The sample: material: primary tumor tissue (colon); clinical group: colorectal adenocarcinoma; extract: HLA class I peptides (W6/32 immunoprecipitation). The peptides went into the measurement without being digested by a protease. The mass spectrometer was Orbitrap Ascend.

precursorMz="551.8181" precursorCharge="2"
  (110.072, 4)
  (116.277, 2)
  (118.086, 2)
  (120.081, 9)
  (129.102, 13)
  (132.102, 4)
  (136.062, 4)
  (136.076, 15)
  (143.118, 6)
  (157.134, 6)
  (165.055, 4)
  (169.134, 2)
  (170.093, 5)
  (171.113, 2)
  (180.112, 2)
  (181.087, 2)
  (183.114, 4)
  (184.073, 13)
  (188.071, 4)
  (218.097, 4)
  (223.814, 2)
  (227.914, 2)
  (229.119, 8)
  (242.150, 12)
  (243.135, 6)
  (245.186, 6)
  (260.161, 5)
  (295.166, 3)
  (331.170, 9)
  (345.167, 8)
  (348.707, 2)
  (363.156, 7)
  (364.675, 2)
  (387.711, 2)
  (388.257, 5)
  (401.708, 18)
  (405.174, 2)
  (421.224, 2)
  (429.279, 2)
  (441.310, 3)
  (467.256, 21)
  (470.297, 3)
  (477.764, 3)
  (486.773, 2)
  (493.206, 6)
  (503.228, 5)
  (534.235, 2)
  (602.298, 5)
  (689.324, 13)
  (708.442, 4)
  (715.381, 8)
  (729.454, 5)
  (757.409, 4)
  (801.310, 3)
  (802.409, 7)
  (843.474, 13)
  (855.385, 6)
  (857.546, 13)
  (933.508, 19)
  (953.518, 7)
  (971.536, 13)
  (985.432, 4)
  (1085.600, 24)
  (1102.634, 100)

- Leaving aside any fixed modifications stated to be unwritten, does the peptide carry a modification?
  The answer is no.

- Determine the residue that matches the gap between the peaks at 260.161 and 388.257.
  Between the peaks lies a gap of 128.096, matching lysine (K), for which the residue mass is 128.095.

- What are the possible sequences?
  NMKEVLKQL
Match confidence: near certain, 99%

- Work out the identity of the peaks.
  prec = 1102.634, b7 = 843.474, y7 = 857.546, b8 = 971.536, y2-H2O = 242.150, b6 = 715.381, b8-H2O = 953.518, y2-NH3 = 243.135, y6 = 729.454, y3 = 388.257, b5 = 602.298, b4 = 503.228, y2 = 260.161, y1 = 132.102, a2 = 218.097, y7++ = 429.279

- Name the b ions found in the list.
  b4, b5, b6, b7 and b8.